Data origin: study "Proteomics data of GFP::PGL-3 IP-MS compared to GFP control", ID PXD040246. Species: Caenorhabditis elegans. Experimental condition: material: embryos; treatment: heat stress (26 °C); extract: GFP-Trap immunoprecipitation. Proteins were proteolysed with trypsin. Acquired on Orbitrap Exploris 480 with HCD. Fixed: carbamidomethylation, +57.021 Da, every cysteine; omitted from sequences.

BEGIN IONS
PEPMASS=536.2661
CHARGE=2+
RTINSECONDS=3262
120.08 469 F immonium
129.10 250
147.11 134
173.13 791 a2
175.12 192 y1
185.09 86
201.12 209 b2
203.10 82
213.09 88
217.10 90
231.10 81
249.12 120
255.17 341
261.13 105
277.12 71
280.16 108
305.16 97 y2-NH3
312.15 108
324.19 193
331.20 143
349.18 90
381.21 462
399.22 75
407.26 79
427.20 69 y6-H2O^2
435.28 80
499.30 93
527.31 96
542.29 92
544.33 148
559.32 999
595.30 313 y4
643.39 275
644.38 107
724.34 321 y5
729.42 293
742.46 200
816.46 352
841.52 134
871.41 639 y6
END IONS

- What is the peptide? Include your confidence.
  SLFECIFR [99%]

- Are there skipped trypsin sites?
  None.